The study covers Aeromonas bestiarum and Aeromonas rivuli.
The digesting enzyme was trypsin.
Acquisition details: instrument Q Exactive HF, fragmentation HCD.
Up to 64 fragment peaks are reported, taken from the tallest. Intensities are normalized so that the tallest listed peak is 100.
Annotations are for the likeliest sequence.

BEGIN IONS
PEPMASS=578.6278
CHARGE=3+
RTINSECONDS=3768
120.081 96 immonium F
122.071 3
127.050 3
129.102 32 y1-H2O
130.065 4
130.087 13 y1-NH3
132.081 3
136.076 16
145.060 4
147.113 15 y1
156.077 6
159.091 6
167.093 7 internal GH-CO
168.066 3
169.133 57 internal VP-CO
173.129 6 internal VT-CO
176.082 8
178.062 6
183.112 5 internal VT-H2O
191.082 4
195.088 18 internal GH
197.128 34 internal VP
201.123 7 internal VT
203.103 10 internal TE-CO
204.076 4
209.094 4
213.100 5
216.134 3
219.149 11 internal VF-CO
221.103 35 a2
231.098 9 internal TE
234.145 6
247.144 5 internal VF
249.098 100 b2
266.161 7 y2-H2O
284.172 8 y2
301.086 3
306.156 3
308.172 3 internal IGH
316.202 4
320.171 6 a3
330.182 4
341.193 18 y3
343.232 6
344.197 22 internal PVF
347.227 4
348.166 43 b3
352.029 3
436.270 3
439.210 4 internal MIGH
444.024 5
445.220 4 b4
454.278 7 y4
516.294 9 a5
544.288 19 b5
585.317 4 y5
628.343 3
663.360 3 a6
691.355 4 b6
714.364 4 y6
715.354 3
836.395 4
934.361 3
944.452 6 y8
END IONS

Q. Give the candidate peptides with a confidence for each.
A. (pyro)-QHVPVFVTEEMIGHK, 0.99